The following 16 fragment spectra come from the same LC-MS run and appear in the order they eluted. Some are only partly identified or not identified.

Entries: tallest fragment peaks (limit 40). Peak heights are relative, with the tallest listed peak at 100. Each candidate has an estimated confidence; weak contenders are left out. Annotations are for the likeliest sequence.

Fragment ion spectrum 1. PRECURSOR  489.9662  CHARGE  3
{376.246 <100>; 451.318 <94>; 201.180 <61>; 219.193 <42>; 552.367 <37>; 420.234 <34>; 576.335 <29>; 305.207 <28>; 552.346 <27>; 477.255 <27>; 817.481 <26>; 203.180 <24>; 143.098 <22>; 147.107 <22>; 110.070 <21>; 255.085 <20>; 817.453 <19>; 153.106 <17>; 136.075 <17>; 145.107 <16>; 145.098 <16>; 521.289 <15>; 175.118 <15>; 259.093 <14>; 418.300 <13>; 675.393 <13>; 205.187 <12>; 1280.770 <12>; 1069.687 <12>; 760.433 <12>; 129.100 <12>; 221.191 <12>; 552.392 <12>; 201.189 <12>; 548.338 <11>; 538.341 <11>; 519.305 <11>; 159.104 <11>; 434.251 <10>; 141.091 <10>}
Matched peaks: y1 at 451.318; y2 at 552.367; b1 at 376.246; b6 at 817.481
Hits:
1) [iTRAQ8plex]-ALVDGGVTK[iTRAQ8plex] (0.55)
2) something else (0.45)

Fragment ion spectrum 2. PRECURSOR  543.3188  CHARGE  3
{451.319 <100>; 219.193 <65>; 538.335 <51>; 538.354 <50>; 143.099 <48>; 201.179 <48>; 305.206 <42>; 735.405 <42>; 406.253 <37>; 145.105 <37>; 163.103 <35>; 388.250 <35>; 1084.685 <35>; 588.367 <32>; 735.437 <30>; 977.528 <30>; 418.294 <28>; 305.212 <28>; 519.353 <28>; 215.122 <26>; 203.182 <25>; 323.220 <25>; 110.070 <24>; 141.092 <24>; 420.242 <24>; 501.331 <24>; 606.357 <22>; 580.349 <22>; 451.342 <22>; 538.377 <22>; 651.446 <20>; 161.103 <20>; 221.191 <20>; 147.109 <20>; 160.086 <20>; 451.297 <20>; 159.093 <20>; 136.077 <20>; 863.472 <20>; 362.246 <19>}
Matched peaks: y1 at 451.319; y2 at 538.354; y3 at 651.446; b1 at 406.253; b2 at 519.353; b4 at 735.405; b6 at 863.472; b7 at 977.528; b2-H2O at 501.331; b3-H2O at 588.367; tag ion at 305.212
Hits:
1) [iTRAQ8plex]-TLSEAGNLSK[iTRAQ8plex] (0.90)
Backbone bonds with an ion: 7 of 9

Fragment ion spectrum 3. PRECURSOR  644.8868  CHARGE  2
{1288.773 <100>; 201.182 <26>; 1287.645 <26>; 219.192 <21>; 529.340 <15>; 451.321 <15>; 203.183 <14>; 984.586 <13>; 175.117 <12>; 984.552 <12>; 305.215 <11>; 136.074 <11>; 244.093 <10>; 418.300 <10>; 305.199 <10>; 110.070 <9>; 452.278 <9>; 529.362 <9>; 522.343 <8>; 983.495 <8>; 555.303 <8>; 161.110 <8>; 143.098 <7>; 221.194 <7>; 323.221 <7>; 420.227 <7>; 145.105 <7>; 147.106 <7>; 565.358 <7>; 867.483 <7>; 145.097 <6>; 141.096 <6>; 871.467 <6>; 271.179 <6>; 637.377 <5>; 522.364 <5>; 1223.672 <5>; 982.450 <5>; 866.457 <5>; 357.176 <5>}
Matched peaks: none made
Hits: no confident match

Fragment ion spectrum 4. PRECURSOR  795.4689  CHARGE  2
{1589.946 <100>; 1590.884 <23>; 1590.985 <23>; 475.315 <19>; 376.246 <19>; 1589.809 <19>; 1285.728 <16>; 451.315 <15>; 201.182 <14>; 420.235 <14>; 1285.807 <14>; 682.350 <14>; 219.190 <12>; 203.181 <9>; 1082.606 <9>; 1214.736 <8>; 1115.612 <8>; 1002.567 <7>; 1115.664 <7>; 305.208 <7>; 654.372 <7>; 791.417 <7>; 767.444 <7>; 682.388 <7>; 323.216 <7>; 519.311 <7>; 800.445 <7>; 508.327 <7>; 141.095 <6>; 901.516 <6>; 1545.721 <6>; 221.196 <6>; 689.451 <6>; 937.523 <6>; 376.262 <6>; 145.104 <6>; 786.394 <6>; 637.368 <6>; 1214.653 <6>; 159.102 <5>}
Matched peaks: y1 at 451.315; y2 at 508.327; y3 at 637.368; y4 at 800.445; y7 at 1115.612; b1 at 376.246; b2 at 475.315; b4 at 689.451; b7 at 1082.606; tag ion at 305.208
Hits:
1) [iTRAQ8plex]-AVITTYEGK[iTRAQ8plex] (0.90)
Backbone bonds with an ion: 7 of 8

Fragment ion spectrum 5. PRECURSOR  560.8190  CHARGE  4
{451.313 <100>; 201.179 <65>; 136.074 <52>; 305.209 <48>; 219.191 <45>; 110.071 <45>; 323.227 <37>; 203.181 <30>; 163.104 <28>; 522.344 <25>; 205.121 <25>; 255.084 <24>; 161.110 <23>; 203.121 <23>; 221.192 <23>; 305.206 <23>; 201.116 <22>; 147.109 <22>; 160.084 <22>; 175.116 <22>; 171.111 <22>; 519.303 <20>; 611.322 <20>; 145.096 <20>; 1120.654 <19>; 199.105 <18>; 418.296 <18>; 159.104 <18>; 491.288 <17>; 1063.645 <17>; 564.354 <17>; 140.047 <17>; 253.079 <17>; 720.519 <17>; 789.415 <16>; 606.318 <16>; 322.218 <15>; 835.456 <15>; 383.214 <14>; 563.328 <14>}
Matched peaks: none made
Hits: unidentified

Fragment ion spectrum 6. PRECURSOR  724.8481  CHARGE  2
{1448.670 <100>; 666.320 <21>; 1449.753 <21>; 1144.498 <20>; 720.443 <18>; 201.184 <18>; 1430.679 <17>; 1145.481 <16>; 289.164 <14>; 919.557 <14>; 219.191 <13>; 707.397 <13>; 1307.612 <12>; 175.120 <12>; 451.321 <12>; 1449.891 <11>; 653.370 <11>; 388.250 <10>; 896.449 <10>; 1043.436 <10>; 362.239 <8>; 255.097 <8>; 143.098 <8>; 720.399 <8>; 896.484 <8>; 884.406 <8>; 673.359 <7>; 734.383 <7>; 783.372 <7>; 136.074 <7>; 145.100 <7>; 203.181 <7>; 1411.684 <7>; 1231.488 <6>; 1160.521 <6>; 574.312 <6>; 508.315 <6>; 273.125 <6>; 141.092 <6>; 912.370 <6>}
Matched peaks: y1 at 175.120; y2 at 289.164; y5 at 666.320; y8 at 1043.436; b4 at 783.372; b5 at 884.406; b7 at 1160.521
Hits:
1) [iTRAQ8plex]-TMMDTFENR (0.85)
2) something else (0.15)
Backbone bonds with an ion: 5 of 8
Protein match: DNA-directed RNA polymerase subunit (Ahy_Scaffold1g107163, A0A444WUU3)
Residues: 676-684
Taxon: Arachis hypogaea

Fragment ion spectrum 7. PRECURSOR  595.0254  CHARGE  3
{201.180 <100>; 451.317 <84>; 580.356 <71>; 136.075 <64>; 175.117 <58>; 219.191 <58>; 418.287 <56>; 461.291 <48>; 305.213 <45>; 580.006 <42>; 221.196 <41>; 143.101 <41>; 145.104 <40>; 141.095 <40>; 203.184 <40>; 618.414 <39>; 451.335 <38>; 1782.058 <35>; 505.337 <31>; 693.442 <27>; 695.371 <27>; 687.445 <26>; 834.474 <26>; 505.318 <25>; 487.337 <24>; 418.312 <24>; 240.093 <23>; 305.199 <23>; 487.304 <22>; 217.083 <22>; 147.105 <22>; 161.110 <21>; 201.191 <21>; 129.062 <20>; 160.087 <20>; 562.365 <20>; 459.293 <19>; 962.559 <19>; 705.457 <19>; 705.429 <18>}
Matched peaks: y1 at 451.317; y2 at 580.356; y3 at 693.442; b2 at 505.337; b3 at 618.414; b4 at 705.457; b5 at 834.474; b6 at 962.559; b4-H2O at 687.445; tag ion at 305.213
Hits:
1) [iTRAQ8plex]-LSLSEQQLEK[iTRAQ8plex] (0.90)
Backbone bonds with an ion: 8 of 9

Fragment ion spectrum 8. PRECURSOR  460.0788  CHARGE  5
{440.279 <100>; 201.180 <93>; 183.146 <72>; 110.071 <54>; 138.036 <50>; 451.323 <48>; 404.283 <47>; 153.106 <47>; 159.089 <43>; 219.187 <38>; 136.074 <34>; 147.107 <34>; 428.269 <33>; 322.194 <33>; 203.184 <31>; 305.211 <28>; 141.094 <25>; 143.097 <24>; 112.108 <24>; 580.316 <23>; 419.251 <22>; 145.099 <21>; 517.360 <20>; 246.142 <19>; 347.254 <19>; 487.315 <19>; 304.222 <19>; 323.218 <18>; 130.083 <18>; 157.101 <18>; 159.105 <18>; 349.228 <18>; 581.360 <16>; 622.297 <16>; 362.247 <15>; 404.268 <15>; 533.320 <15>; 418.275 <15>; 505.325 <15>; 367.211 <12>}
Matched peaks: none made
Hits: unknown

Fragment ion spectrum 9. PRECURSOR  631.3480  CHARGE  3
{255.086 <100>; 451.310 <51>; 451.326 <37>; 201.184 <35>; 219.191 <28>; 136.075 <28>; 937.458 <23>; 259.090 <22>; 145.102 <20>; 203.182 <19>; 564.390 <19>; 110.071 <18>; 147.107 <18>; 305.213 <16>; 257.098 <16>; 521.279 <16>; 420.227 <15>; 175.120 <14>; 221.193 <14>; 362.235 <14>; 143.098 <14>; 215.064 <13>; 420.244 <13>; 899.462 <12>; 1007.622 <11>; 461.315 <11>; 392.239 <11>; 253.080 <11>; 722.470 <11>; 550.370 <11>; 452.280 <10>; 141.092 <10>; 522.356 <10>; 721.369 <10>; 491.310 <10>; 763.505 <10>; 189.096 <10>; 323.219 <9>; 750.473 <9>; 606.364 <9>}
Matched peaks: none made
Hits: unassigned

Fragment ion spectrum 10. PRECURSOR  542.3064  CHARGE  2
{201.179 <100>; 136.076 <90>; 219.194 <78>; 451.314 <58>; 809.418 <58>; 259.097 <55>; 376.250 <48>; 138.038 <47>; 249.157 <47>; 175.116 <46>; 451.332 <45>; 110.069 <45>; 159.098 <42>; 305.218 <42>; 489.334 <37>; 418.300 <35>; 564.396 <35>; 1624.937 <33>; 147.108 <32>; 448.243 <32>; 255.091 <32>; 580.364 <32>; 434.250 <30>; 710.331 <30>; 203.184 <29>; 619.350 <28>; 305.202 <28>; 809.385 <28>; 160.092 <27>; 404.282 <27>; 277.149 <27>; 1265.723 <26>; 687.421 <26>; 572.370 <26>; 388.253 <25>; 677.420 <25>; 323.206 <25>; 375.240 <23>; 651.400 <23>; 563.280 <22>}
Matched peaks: none made
Hits: unassigned

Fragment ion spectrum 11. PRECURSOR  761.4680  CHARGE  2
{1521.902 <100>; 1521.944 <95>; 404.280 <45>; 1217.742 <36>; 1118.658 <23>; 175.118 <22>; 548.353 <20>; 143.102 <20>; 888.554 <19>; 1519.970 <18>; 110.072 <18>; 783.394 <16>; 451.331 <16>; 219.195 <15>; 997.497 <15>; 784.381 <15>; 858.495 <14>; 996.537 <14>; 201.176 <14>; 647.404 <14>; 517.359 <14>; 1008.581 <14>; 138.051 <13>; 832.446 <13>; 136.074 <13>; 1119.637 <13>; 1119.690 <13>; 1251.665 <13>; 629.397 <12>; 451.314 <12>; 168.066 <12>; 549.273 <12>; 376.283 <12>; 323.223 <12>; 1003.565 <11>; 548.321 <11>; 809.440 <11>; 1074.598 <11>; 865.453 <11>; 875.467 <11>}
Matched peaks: y1 at 175.118; y5 at 629.397; y7 at 858.495; y9 at 1118.658; b1 at 404.280; b2 at 517.359; b6 at 1008.581; a1 at 376.283
Hits:
1) [iTRAQ8plex]-VIFTQDLIIR (0.80)
2) something else (0.20)

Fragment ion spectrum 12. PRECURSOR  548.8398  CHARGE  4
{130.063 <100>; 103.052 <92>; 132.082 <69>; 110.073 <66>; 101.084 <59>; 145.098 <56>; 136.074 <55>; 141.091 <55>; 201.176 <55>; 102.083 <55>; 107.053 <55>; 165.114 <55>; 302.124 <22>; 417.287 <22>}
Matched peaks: y5++ at 417.287
Hits:
1) [iTRAQ8plex]-MRLQIANEVVVALK[iTRAQ8plex] (0.40)
2) something else (0.60)

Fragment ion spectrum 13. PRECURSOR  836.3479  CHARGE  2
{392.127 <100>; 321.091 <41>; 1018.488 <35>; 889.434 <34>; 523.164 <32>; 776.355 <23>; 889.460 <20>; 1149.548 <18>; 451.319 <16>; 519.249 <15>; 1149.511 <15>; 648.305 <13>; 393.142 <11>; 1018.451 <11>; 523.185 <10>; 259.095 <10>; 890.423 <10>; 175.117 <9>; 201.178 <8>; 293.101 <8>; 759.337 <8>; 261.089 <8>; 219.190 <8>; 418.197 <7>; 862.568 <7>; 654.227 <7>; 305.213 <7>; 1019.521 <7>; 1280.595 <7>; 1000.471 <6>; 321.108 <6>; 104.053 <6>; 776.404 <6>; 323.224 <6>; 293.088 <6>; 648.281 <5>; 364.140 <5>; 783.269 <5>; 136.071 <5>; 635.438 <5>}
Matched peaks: none made
Hits: unassigned

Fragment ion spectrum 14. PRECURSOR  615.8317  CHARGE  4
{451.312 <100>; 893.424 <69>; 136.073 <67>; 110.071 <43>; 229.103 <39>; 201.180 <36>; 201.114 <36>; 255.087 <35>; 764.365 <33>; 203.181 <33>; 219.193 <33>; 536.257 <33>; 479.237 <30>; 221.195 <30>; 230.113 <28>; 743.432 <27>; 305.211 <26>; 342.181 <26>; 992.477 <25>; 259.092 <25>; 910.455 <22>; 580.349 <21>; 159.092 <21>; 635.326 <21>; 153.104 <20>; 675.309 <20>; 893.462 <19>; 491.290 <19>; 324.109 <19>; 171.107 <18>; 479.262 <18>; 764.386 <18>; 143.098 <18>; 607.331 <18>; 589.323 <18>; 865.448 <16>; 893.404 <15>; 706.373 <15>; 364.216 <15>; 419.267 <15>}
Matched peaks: none made
Hits: no peptide assigned

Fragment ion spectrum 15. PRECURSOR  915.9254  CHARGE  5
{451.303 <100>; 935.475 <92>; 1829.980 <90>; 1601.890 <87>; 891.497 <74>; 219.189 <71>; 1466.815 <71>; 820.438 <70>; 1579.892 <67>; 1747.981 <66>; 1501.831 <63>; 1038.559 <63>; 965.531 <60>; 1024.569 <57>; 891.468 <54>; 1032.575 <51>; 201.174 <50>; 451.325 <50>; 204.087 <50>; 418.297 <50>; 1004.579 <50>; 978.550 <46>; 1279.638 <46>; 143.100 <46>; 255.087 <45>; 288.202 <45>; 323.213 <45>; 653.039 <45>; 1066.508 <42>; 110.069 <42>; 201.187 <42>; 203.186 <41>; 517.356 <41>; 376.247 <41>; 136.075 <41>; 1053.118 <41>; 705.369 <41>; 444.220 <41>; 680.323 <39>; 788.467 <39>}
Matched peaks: none made
Hits: unknown

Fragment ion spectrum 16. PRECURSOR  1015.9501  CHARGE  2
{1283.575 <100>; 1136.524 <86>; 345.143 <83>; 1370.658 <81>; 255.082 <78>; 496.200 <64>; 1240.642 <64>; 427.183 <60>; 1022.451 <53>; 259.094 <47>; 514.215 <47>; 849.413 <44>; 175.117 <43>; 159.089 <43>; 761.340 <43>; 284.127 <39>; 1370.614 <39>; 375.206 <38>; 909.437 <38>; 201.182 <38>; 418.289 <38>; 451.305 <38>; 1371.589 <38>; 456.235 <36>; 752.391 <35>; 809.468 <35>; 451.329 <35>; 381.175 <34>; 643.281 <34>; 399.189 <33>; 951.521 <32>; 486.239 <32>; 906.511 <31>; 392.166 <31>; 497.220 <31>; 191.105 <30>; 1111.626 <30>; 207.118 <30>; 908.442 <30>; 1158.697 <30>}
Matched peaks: none made
Hits: unassigned

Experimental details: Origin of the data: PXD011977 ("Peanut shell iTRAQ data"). This one is from Arachis hypogaea. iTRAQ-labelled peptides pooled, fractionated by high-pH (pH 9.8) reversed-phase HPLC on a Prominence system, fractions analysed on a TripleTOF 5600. Sample conditions: run type: fraction series; material: shell; extract: high-pH reversed-phase peptide fraction; itraq channels: mixed treatment conditions. The proteins underwent trypsin digestion. Spectra from TripleTOF 5600.